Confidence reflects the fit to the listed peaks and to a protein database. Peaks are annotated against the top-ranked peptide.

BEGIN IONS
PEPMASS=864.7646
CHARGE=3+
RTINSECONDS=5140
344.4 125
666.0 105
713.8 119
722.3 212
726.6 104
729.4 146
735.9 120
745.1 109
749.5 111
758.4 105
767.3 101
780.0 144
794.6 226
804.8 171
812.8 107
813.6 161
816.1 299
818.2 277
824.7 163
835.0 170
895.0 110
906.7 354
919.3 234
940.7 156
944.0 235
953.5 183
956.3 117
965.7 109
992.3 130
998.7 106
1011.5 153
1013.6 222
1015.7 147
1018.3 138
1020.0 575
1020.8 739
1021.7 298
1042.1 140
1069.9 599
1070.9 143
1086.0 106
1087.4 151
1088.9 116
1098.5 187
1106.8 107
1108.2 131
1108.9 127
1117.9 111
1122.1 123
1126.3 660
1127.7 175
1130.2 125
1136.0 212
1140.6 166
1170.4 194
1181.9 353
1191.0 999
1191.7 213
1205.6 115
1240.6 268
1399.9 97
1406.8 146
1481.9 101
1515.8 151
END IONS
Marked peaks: 1191.0 [y22 2+]; 1126.3 [y21 2+]; 1069.9 [b20 2+ or y20 2+]; 1020.0 [y19 2+]; 906.7 [y8]; 818.2 [y15 2+]; 1240.6 [y23 2+ or b12-H2O]; 919.3 [y17 2+]; 1013.6 [b19 2+]; 1098.5 [b21 2+]; 835.0 [b16-H2O 2+]
Hits:
- IVELVSDSDGRSVESLSDHLGYSK | 99%
Mods: none
Calculated monoisotopic mass: 2591.2715 Da
Precursor mass error: +0.2 ppm
Explained intensity: 35%
Backbone bonds with an ion: 8 of 23
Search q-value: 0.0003
Protein: HTH-type transcriptional regulator GlpR (glpR, D4GYE7)
Stretches of unproven order: I1-V2, L4-V5, S6-D7, S8-D9, G10-L16, S17-H19, L20-G21, Y22-K24

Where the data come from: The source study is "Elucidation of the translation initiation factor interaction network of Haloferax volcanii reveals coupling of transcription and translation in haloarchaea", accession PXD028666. Source organism: Haloferax volcanii. Experimental condition: material: cytoplasmic extract, nickel affinity eluate; extract: His6-tag co-affinity isolation, tryptic digest. The peptides come from proteins digested with trypsin. Which instrument and fragmentation? LTQ Orbitrap Velos and CID. Fragment tolerance: 0.5 m/z.